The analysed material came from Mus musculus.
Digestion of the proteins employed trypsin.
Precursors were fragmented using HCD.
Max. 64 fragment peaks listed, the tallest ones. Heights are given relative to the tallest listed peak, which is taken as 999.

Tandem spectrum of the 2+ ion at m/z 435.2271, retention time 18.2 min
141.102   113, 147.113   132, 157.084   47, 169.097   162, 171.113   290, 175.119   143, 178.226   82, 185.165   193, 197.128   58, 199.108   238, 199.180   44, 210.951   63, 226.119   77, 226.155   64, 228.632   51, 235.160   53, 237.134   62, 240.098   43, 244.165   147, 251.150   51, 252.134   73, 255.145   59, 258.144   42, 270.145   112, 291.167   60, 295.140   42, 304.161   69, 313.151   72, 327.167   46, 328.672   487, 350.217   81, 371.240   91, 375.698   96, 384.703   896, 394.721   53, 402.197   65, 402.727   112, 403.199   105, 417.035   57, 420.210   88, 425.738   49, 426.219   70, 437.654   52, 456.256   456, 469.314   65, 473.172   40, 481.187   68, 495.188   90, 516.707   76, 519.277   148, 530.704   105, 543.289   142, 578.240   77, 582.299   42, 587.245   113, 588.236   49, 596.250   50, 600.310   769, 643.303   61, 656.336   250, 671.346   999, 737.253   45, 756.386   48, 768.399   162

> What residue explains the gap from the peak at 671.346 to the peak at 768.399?
Peak-to-peak difference 97.053; matches proline (P), residue mass 97.053.

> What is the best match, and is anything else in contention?
TPAGSPSPR (99%)

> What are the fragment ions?
141.102,internal PA-CO
169.097,internal PA
171.113,a2
175.119,y1
199.108,b2
226.119,internal PAG
228.632,y4++
252.134,b3-H2O
255.145,y2-NH3
270.145,b3
313.151,internal PAGS
327.167,b4
375.698,y8-H2O++
384.703,y8++
426.219,prec-H2O++
456.256,y4
543.289,y5
582.299,y6-H2O
600.310,y6
671.346,y7
768.399,y8
Likely interfering peptide: VIHVESGK (2+, m/z 434.75): y1 147.113, y3 291.167, b3 350.217, y4 420.210, y5 519.277, y6 656.336